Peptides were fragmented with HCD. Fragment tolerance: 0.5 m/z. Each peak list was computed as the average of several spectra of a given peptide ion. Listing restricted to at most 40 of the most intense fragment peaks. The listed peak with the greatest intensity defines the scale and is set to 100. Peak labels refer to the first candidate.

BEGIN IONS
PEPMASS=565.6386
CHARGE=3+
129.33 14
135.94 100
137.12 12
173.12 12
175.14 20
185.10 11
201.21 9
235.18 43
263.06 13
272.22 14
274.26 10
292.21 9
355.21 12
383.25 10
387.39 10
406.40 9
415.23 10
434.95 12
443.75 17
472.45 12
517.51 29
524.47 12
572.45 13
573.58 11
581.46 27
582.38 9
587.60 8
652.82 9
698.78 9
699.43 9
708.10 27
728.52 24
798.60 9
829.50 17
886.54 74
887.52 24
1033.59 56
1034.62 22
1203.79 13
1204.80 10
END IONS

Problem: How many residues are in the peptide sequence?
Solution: Residue count: 15.

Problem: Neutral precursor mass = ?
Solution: The m/z less the proton mass (1.00728), all multiplied by 3, is 1693.894 Da.

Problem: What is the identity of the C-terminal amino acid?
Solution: Arginine (R)

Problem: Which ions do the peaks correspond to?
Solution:
ion	m/z
immonium Y	135.94
y1	175.14
a2	235.18
b2	263.06
y2	274.26
y10(3+)	383.25
y3	387.39
y7-18(2+)	406.40
y7(2+)	415.23
y8-18(2+)	434.95
y8(2+)	443.75
y9(2+)	517.51
y4	524.47
y5	581.46
y5 M+1	582.38
y12(2+)	652.82
y13-18(2+)	708.10
y6	728.52
y14(2+)	798.60
y7	829.50
y8	886.54
y8 M+1	887.52
y9	1033.59
y9 M+1	1034.62
y11	1203.79
y11 M+1	1204.80

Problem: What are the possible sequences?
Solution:
  VYQTGLFGTFGHIVR: 99%

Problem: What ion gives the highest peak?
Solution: The peak at m/z 135.94 belongs to immonium Y, i.e. the immonium ion of tyrosine.

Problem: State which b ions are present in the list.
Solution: b2.